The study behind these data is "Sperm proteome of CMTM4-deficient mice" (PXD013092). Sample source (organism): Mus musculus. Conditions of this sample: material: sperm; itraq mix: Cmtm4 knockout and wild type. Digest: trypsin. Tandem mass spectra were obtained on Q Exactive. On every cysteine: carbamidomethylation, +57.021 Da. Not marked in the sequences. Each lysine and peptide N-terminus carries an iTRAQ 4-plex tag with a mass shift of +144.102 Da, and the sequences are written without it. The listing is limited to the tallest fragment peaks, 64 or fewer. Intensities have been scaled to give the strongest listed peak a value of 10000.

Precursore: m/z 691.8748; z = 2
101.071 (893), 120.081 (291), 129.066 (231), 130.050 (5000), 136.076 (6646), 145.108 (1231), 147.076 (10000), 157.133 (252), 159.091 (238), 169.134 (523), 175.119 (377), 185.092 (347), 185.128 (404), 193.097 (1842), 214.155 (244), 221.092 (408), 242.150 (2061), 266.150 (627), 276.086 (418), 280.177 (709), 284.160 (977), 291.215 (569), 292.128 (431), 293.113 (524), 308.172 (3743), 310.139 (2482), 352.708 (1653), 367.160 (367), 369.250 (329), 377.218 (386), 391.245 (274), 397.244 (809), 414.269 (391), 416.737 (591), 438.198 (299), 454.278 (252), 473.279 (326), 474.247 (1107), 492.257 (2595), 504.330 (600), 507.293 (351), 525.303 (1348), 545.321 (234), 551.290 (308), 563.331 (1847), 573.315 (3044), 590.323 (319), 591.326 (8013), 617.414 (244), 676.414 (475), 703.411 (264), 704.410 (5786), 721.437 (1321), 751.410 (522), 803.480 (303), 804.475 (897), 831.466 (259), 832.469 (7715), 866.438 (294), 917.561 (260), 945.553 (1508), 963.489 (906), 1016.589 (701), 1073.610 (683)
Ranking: {"YPSVLQLAGYQ": "99%"}
Explained intensity: 86%; Bond coverage: 9 of 10; Protein's organism: Mus musculus; Observed mass: 1381.735 Da
Fragment ions:
101.071 (893) "imm. Q", 120.081 (291) "none", 129.066 (231) "y1-H2O+", 130.050 (5000) "y1-NH3+", 136.076 (6646) "imm. Y", 145.108 (1231) "tag ion", 147.076 (10000) "y1+", 157.133 (252) "internal LA-CO", 159.091 (238) "none", 169.134 (523) "none", 175.119 (377) "none", 185.092 (347) "internal PS", 185.128 (404) "internal LA", 193.097 (1842) "internal GY-CO", 214.155 (244) "internal LQ-CO", 221.092 (408) "internal GY", 242.150 (2061) "internal LQ", 266.150 (627) "internal PSV-H2O", 276.086 (418) "none", 280.177 (709) "a1+", 284.160 (977) "internal PSV", 291.215 (569) "none", 292.128 (431) "y2-H2O+", 293.113 (524) "y2-NH3+", 308.172 (3743) "b1+", 310.139 (2482) "y2+", 352.708 (1653) "none", 367.160 (367) "y3+", 369.250 (329) "none", 377.218 (386) "none", 391.245 (274) "none", 397.244 (809) "internal PSVL", 414.269 (391) "none", 416.737 (591) "none", 438.198 (299) "y4+", 454.278 (252) "none", 473.279 (326) "none", 474.247 (1107) "b3-H2O+", 492.257 (2595) "b3+", 504.330 (600) "none", 507.293 (351) "none", 525.303 (1348) "internal PSVLQ", 545.321 (234) "none", 551.290 (308) "none", 563.331 (1847) "a4+", 573.315 (3044) "b4-H2O+", 590.323 (319) "none", 591.326 (8013) "b4+", 617.414 (244) "none", 676.414 (475) "a5+", 703.411 (264) "none", 704.410 (5786) "b5+", 721.437 (1321) "none", 751.410 (522) "none", 803.480 (303) "none", 804.475 (897) "a6+", 831.466 (259) "none", 832.469 (7715) "b6+", 866.438 (294) "none", 917.561 (260) "a7+", 945.553 (1508) "b7+", 963.489 (906) "none", 1016.589 (701) "b8+", 1073.610 (683) "b9+"